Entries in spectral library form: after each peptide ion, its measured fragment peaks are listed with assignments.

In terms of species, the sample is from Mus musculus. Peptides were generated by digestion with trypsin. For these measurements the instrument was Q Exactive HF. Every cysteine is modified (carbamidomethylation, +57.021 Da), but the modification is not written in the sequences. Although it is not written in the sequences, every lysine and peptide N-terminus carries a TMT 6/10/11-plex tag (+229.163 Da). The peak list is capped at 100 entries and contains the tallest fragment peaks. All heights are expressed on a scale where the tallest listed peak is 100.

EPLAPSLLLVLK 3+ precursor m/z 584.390
{101.072, 8}
{101.780, 2}
{102.056, 4} "Imm-E"
{103.055, 2}
{104.054, 8}
{115.087, 2}
{120.081, 24}
{121.102, 3}
{133.086, 8}
{135.081, 3}
{136.076, 3}
{153.092, 2}
{157.097, 3} "int(PS-CO)"
{167.082, 28} "int(PS-H2O)"
{169.097, 2} "int(AP)"
{172.933, 2}
{173.150, 3}
{175.119, 4}
{183.149, 8} "int(PL-CO)"
{184.074, 2}
{185.092, 9} "int(PS)"
{185.165, 8}
{188.387, 2}
{199.181, 5} "int(LL-CO)"
{211.145, 2} "int(PL)"
{217.680, 2}
{226.181, 3}
{227.175, 3} "int(LL)"
{230.170, 54} "whole tag"
{238.119, 5}
{247.119, 2}
{247.197, 2}
{252.170, 2}
{253.191, 3}
{256.150, 2}
{280.166, 8} "int(PSL-H2O)"
{298.177, 3} "int(PSL)"
{320.697, 3}
{331.219, 3} "a1"
{332.633, 2}
{335.600, 2}
{343.255, 4}
{359.213, 29} "b1"
{360.145, 2}
{361.213, 3}
{375.271, 2}
{376.276, 100} "y1"
{386.261, 4}
{403.735, 3}
{411.675, 3}
{443.317, 2}
{447.315, 18}
{456.266, 9} "b2"
{458.281, 5}
{471.313, 3}
{473.332, 3}
{475.345, 3}
{489.361, 76} "y2"
{524.348, 3} "int(PSLLL)"
{541.357, 4} "a3"
{546.290, 3}
{560.400, 3}
{569.350, 39} "b3"
{588.430, 41} "y3"
{589.325, 3}
{601.354, 2}
{612.393, 9} "a4"
{619.343, 3}
{640.388, 100} "b4"
{647.341, 8}
{701.515, 15} "y4"
{717.384, 16}
{760.422, 3}
{796.473, 3} "a6"
{806.462, 44} "b6-H2O"
{814.600, 4} "y5"
{824.472, 36} "b6"
{844.163, 3}
{848.420, 3}
{849.427, 8}
{909.561, 13} "a7"
{910.575, 2}
{919.545, 3} "b7-H2O"
{937.555, 29} "b7"
{1050.630, 5}
{1307.373, 2}
Confidence: 99%

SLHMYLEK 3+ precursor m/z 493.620
{101.071, 2}
{104.053, 25} "Imm-M"
{110.072, 100} "Imm-H"
{112.087, 1}
{116.071, 3}
{119.050, 1}
{120.081, 1}
{136.076, 23} "Imm-Y"
{158.093, 4}
{173.150, 4}
{175.119, 22}
{175.157, 3}
{176.160, 3}
{186.153, 3}
{188.160, 4}
{199.181, 3}
{214.771, 3}
{222.095, 3}
{228.135, 2}
{229.167, 1}
{230.171, 57} "whole tag"
{248.181, 1}
{249.160, 5}
{260.204, 3}
{262.183, 3}
{267.116, 8} "int(MY-CO)"
{269.125, 1}
{270.179, 18}
{273.213, 4}
{283.676, 1}
{284.177, 34} "b3^2"
{286.151, 1}
{287.192, 2}
{289.207, 5} "a1"
{295.111, 3} "int(MY)"
{299.192, 3}
{301.245, 1}
{315.260, 10}
{316.199, 3}
{317.203, 38} "b1"
{317.224, 1}
{331.220, 2}
{335.699, 1}
{341.218, 1}
{343.254, 10}
{349.697, 4} "b4^2"
{376.276, 30} "y1"
{395.260, 1}
{401.765, 3}
{402.292, 20} "a2"
{412.276, 6} "b2-H2O"
{429.284, 3}
{430.287, 87} "b2"
{433.301, 1}
{444.302, 3}
{447.313, 4}
{456.339, 5}
{468.818, 9}
{476.818, 1}
{484.812, 3}
{487.309, 5} "y2-H2O"
{505.319, 26} "y2"
{523.351, 2}
{539.352, 18} "a3"
{542.386, 1}
{566.341, 1}
{567.346, 42} "b3"
{570.383, 15}
{572.360, 5}
{617.399, 1}
{618.403, 21} "y3"
{643.388, 3}
{655.471, 3}
{683.465, 4}
{698.385, 4} "b4"
{781.466, 9} "y4"
{813.498, 1}
{814.488, 1}
{827.510, 4}
{828.511, 9}
{830.519, 5}
{831.518, 6}
{912.501, 2} "y5"
Confidence: 99%

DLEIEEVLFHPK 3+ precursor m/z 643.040
{102.056, 14} "Imm-E"
{110.072, 55} "Imm-H"
{120.081, 22} "Imm-F"
{136.076, 2}
{166.061, 1}
{173.150, 1}
{175.119, 1}
{188.160, 2}
{212.118, 2}
{227.103, 1}
{229.118, 2} "int(EV)"
{230.158, 1}
{230.171, 24} "whole tag"
{235.119, 3} "int(HP)"
{237.168, 2} "y2^2"
{241.082, 3} "int(EE-H2O)"
{243.134, 2} "int(LE)"
{257.140, 4} "int(FH-CO)"
{259.093, 5} "int(EE)"
{268.108, 3}
{285.135, 5} "int(FH)"
{287.687, 1}
{302.564, 1}
{305.697, 3} "y3^2"
{315.203, 1}
{316.202, 3}
{318.213, 1}
{345.198, 8} "b1"
{376.276, 25} "y1"
{415.230, 2}
{430.287, 2} "a2"
{458.282, 6} "b2"
{472.326, 4}
{473.329, 100} "y2"
{559.332, 3} "a3"
{574.366, 2}
{587.325, 37} "b3"
{592.378, 2} "y3-H2O"
{610.388, 4} "y3"
{672.415, 3} "a4"
{700.409, 24} "b4"
{757.457, 3} "y4"
{801.456, 3} "a5"
{828.450, 1}
{829.365, 1}
{829.453, 33} "b5"
{930.498, 8} "a6"
{957.494, 2}
{958.495, 56} "b6"
{1029.569, 4} "a7"
{1057.565, 21} "b7"
{1170.651, 6} "b8"
Confidence: 99%

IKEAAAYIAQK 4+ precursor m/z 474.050
{101.071, 2} "Imm-Q"
{119.050, 6}
{136.076, 53} "Imm-Y"
{157.134, 2}
{173.150, 2}
{188.160, 2}
{200.103, 2} "int(AQ)"
{230.171, 28} "whole tag"
{243.666, 5}
{244.157, 5} "y2-NH3^2"
{249.160, 2}
{315.260, 3} "a1"
{343.254, 4} "b1"
{350.760, 3} "b2^2"
{375.273, 2}
{376.276, 37} "y1"
{401.284, 6}
{414.781, 2}
{415.282, 24} "b3^2"
{436.803, 9}
{450.301, 3}
{450.800, 51} "b4^2"
{471.821, 2}
{472.322, 25}
{485.819, 11}
{486.319, 100} "b5^2"
{487.308, 18} "y2-NH3"
{499.843, 2}
{504.335, 27} "y2"
{507.338, 3}
{507.840, 31}
{521.336, 6}
{521.838, 78} "b6^2"
{540.335, 2}
{558.345, 4} "y3-NH3"
{574.367, 1}
{575.373, 29} "y3"
{589.372, 18}
{603.370, 13} "b7^2"
{672.427, 2}
{688.458, 2} "y4"
{743.462, 2}
{813.501, 2}
{814.506, 2}
{816.515, 2}
{817.515, 3}
{829.550, 2} "b3"
{857.548, 2}
{885.541, 4}
{887.558, 3}
{900.595, 3} "b4"
{943.629, 2} "a5"
{971.630, 8} "b5"
{1014.671, 2} "a6"
{1042.667, 8} "b6"
{1048.605, 2}
Confidence: 99%

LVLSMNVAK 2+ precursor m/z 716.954
{101.072, 6}
{102.056, 5}
{110.072, 21}
{120.081, 37}
{136.076, 21}
{155.118, 3}
{157.134, 13}
{158.093, 4}
{159.092, 5}
{173.129, 4}
{173.150, 7}
{175.119, 26}
{175.157, 3}
{176.160, 6}
{183.113, 5}
{185.093, 4}
{185.129, 20}
{186.153, 4}
{188.160, 7}
{199.108, 4}
{201.124, 4}
{212.104, 3}
{213.087, 15}
{229.167, 5}
{230.171, 100} "whole tag"
{233.165, 8}
{244.093, 3}
{262.120, 5}
{273.120, 3}
{273.212, 3}
{282.109, 6}
{292.129, 5}
{298.213, 3}
{300.119, 6}
{301.208, 3}
{302.562, 3}
{307.671, 9}
{312.156, 5}
{315.259, 18} "a1"
{343.255, 28} "b1"
{352.151, 17}
{370.161, 3}
{376.276, 49} "y1"
{377.240, 4}
{400.277, 7}
{410.730, 10}
{414.328, 3} "a2"
{423.188, 7}
{424.728, 18}
{433.298, 7}
{442.323, 17} "b2"
{447.314, 13} "y2"
{457.298, 3}
{463.308, 8}
{464.271, 7}
{473.329, 4}
{478.283, 3}
{481.270, 4}
{485.366, 3}
{505.319, 11}
{513.362, 6}
{517.284, 15}
{523.345, 3}
{546.382, 4} "y3"
{555.408, 8} "b3"
{562.378, 3}
{563.258, 6}
{577.357, 5}
{589.313, 6}
{602.373, 33}
{614.336, 3}
{642.442, 6} "b4"
{660.427, 9} "y4"
{662.327, 21}
{671.393, 3}
{692.383, 25}
{742.432, 3}
{744.445, 8}
{744.711, 6}
{745.047, 4}
{761.403, 3}
{773.479, 3} "b5"
{774.471, 4}
{777.354, 4}
{779.417, 18}
{791.464, 3} "y5"
{874.407, 13}
{878.502, 6} "y6"
{879.493, 3}
{887.522, 9} "b6"
{902.528, 3}
{921.536, 3}
{988.449, 4}
{991.490, 9}
{1060.517, 7}
{1078.523, 5}
{1091.651, 4}
{1275.767, 5}
{1277.769, 3}
{1278.773, 3}
Confidence: 99%